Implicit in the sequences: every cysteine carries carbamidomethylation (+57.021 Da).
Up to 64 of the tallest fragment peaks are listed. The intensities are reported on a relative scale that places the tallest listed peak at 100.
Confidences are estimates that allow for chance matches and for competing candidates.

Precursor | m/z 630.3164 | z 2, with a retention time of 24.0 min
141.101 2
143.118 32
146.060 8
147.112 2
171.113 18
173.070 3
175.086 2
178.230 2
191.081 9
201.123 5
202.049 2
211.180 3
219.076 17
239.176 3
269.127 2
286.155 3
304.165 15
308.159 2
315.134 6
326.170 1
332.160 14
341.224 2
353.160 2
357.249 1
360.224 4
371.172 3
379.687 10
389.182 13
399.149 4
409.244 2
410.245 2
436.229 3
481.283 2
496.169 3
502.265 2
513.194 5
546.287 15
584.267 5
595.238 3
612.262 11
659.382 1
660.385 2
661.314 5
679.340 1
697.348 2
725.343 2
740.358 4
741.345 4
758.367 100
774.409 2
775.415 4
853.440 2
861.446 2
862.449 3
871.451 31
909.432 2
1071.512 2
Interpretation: GIW(diox)IPDGENVK
Confidence: strong, 90%
Mods: dioxidation on W3
Calculated monoisotopic mass: 1258.6194 Da
Explained intensity: 73%
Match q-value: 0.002
Source protein: Receptor tyrosine-protein kinase erbB-2 (ERBB2, P04626)
Protein positions: 737-747
Species: Homo sapiens
Fragment matches: [(147.112, "y1"), (360.224, "y3"), (546.287, "y5"), (661.314, "y6"), (758.367, "y7"), (379.687, "y7²⁺"), (871.451, "y8"), (436.229, "y8²⁺"), (171.113, "b2"), (389.182, "b3"), (502.265, "b4"), (740.358, "y7-H2O"), (741.345, "y7-NH3"), (853.440, "y8-H2O"), (1071.512, "y9-H2O"), (371.172, "b3-H2O"), (143.118, "a2"), (304.165, "internal IW(diox)-CO"), (326.170, "internal IPD"), (332.160, "internal IW(diox)"), (399.149, "internal PDGE"), (513.194, "internal PDGEN"), (612.262, "internal PDGENV")]

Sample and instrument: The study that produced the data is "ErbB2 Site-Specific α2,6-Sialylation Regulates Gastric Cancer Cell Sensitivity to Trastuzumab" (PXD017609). Organism(s): Homo sapiens. Sample conditions: material: ErbB2 immunoprecipitate, gel band. The proteins had been digested by trypsin. Fragmentation by HCD; spectra measured on Orbitrap Fusion.